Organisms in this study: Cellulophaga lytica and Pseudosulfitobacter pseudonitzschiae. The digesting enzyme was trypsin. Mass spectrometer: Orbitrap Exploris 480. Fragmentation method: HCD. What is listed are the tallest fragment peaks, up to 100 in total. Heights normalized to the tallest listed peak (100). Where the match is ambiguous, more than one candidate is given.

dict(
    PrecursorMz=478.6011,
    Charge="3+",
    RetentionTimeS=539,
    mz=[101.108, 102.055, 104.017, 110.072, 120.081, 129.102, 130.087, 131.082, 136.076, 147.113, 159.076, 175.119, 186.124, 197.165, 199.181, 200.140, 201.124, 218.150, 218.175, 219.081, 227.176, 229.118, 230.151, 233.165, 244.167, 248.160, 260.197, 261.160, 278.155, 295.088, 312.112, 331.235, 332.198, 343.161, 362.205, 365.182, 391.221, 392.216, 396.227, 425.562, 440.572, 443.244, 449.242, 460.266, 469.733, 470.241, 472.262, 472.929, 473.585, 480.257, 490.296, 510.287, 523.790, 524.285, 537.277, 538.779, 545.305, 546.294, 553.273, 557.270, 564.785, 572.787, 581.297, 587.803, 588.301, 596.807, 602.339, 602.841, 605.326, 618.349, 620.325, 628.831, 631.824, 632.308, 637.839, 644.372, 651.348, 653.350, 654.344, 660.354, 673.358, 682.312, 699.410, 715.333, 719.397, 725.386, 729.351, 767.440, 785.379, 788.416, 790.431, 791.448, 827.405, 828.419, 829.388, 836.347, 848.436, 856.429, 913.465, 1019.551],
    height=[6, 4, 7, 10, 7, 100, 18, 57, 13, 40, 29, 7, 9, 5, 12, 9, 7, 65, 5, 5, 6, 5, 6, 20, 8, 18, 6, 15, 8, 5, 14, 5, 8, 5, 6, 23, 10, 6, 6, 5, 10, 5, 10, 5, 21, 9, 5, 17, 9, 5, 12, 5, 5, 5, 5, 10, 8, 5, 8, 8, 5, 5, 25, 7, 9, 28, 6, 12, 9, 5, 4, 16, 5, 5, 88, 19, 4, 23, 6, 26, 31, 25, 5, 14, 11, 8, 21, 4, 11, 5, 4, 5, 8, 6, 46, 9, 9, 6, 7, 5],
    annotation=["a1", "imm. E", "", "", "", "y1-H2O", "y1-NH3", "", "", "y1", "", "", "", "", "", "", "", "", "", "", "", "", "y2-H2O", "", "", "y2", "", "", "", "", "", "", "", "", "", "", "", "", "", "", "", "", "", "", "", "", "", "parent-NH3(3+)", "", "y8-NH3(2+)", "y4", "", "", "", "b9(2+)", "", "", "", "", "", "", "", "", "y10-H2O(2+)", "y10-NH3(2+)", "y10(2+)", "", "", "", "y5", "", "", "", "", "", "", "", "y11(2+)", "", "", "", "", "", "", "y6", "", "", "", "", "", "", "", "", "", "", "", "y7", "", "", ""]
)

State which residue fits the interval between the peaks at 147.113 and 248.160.
The spacing comes out at 101.047. That corresponds to threonine (T), residue mass 101.048.

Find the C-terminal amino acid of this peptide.
Lysine (K).

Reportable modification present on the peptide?
No, none to report.

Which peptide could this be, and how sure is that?
1. KITDKETQEITK	99%

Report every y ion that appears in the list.
y1, y2, y4, y5, y6, y7, y10 and y11.